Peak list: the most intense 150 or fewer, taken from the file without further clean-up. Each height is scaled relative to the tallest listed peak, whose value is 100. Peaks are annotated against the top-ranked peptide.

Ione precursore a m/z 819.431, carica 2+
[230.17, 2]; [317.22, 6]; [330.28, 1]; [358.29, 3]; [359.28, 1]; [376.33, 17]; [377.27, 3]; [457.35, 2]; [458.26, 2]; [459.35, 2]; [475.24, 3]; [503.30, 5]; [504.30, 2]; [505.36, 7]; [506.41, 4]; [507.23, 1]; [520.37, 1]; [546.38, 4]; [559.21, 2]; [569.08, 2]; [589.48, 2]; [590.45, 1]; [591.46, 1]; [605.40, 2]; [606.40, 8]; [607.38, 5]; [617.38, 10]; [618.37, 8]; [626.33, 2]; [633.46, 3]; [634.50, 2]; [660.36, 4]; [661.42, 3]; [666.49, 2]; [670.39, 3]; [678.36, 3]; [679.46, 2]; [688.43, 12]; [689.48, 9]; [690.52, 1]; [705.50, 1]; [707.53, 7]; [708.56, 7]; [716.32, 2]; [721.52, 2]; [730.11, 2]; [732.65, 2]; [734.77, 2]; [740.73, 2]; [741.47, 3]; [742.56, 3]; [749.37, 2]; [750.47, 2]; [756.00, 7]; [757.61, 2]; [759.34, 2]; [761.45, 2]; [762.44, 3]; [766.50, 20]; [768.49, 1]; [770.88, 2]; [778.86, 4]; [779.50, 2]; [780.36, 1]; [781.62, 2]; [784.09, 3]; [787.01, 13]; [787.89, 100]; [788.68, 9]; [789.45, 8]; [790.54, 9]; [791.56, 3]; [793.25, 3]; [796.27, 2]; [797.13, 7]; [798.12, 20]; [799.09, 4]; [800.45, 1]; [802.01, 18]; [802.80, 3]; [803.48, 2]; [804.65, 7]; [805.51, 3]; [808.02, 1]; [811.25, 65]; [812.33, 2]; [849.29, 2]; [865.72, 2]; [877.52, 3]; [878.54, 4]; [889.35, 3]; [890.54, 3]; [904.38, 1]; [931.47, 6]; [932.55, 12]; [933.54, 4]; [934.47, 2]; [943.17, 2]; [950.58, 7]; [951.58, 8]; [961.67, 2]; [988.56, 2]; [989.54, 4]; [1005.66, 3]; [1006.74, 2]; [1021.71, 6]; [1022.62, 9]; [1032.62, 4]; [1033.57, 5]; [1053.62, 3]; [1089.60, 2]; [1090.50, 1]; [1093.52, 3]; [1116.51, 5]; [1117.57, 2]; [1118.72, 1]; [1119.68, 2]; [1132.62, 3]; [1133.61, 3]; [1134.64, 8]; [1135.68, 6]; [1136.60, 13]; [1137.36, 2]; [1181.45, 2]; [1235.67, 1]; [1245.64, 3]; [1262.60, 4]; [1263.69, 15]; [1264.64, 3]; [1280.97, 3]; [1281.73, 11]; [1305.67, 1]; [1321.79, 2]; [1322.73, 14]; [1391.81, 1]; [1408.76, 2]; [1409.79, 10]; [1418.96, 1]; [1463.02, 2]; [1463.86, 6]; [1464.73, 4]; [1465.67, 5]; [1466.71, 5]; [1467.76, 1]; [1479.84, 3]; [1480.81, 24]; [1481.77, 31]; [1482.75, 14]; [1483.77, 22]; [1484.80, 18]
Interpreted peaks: b1 = 317.22, y1-H2O = 358.29, y1 = 376.33, y1 isotope = 377.27, a2 = 475.24, b2 = 503.30, b2 isotope = 504.30, y2 = 505.36, y3 = 606.40, b3 = 617.38, a4 = 660.36, b4-H2O = 670.39, b4 = 688.43, y4 = 707.53, y5-H2O = 803.48, b6 = 931.47, y6-H2O = 932.55, y6 = 950.58, y7 = 1021.71, b7 = 1032.62, b8-NH3 = 1116.51, b8 = 1133.61, b9-NH3 = 1245.64, b9 = 1262.60, y9 = 1321.79
Best match: (tmt)-SWNAENTTEK(tmt) (prob. 99%)
PTMs: a TMT 6/10/11-plex tag on the N-terminus and a TMT 6/10/11-plex tag on K10; Elemental formula: C65[13C]8H114N16[15N]2O24; Calculated monoisotopic mass: 1636.8462 Da; Share of listed intensity explained: 16%; Bonds covered: 8 of 9; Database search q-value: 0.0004; Protein match: Fanconi anemia group M protein (FANCM, Q8IYD8); Residues: 463-472; Taxon: Homo sapiens; Observed mass: 1636.847 Da; Residues whose order the peaks leave open: E5-N6

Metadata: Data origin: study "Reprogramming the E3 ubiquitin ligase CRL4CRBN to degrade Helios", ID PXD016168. The analysed material came from Homo sapiens. Sample details: run type: fraction series; strain: Jurkat; material: cells; health: T-cell acute lymphoblastic leukemia cell line; time: 4 hours; tmt channels: vehicle (DMSO) x3, ALV1 1 µM, ALV2 1 µM; fraction: 19. The protease used was trypsin. Fragmentation was carried out by CID, with Orbitrap Fusion Lumos as the instrument. Fragment m/z values are accurate only to about 0.5.